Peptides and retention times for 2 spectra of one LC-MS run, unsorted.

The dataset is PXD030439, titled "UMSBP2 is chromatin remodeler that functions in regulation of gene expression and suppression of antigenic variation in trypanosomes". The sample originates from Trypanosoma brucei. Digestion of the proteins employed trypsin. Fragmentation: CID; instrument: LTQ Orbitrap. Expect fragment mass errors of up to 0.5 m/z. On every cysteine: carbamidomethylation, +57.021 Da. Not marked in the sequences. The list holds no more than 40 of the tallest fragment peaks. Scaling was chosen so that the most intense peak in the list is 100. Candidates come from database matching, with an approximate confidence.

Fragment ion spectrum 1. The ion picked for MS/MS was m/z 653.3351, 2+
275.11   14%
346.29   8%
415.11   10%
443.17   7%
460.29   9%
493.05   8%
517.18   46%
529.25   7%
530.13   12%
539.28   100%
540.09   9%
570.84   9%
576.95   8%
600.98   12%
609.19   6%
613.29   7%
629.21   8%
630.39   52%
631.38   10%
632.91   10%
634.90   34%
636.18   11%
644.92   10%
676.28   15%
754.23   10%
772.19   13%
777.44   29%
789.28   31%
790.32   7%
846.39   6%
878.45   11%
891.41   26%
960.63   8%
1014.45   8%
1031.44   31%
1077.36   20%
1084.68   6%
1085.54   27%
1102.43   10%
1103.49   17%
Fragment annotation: 275.11 y3; 346.29 y4; 415.11 b3; 443.17 y5-NH3; 460.29 y5; 517.18 y6; 529.25 b4; 539.28 y10++; 613.29 y7-NH3; 630.39 y7; 631.38 y7 13C; 676.28 b5; 777.44 y8; 789.28 b6; 790.32 b6 13C; 846.39 b7; 891.41 y9; 1014.45 b9-NH3; 1031.44 b9; 1077.36 y10; 1085.54 b10-NH3; 1102.43 b10
Suggested sequence: DLWNFLGNAAGK (high, 99%)
Elution time: 40.7 minutes

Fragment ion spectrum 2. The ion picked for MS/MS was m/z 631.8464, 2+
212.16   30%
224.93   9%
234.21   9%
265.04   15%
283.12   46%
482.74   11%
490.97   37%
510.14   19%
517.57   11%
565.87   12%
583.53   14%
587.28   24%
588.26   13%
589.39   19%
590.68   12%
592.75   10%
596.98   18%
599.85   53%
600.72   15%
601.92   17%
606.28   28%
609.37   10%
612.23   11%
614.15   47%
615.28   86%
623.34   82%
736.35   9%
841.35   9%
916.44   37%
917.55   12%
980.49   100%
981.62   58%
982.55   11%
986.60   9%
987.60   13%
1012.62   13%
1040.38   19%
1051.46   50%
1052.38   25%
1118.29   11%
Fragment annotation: 212.16 b2; 234.21 y2; 265.04 b3-H2O; 283.12 b3; 490.97 y8++; 510.14 y4; 583.53 y10++; 606.28 y5-NH3; 623.34 y5; 736.35 b7-NH3; 916.44 b8; 917.55 b8 13C; 980.49 y8; 981.62 y8 13C; 1051.46 y9; 1052.38 y9 13C
Suggested sequence: PNAPLM(ox)LYISK (high, 99%)
Elution time: 31.0 minutes